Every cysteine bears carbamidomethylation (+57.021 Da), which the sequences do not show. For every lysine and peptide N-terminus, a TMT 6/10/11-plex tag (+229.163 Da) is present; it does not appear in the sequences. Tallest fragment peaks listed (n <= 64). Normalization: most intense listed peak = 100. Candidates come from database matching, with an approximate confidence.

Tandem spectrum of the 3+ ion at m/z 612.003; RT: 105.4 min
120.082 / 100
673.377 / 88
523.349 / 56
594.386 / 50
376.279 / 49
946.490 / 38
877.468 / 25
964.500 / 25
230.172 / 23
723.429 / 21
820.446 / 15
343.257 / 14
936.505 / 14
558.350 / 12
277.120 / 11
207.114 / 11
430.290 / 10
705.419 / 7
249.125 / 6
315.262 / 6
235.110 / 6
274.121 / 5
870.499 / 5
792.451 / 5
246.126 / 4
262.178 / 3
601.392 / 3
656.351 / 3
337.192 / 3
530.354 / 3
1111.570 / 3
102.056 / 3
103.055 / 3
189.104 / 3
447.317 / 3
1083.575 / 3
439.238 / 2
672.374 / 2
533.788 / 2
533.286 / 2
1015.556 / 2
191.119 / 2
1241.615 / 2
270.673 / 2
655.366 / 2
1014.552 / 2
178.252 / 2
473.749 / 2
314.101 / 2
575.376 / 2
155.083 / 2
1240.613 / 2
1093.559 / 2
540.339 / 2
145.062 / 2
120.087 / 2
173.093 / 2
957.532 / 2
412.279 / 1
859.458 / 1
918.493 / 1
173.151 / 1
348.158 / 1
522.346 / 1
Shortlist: {"ISQDFGSFEAFK": "99%"}
Modifications: only the fixed ones | Calculated mass: 1832.9714 Da | Bonds covered: 11 of 11 | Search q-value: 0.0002 | Protein match: Superoxide dismutase (Dhaf_1236, B8G178) | Protein positions: 98-109 | Taxon: Desulfitobacterium hafniense | Observed mass: 1832.987 Da
Ion assignments: imm. E 102.056, imm. F 120.082, int GS 145.062, int SF-CO 207.114, whole tag 230.172, int SF 235.110, int FE-CO 249.125, y2^2 262.178, int FE 277.120, a1 315.262, b1 343.257, int FEA 348.158, y1 376.279, b2-H2O 412.279, b2 430.290, y2 523.349, a3 530.354, b3-H2O 540.339, b3 558.350, y3 594.386, b4-H2O 655.366, b4-NH3 656.351, b4 673.377, y4-H2O 705.419, y4 723.429, a5 792.451, b5 820.446, b6-H2O 859.458, y5 870.499, b6 877.468, a7 936.505, b7-H2O 946.490, y6 957.532, b7 964.500, y7 1014.552, y7 isotope 1015.556, a8 1083.575, b8-H2O 1093.559, b8 1111.570, b9 1240.613, b9 isotope 1241.615

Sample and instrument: Source species: Desulfitobacterium hafniense DCB-2. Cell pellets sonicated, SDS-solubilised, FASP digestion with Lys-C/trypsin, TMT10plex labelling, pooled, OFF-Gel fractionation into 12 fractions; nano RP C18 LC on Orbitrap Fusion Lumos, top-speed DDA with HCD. Sample conditions: strain: DCB-2; material: cells; extract: OFF-Gel peptide fraction; fraction: 02. The proteins had been digested by trypsin. Fragmentation: HCD; instrument: Orbitrap Fusion Lumos.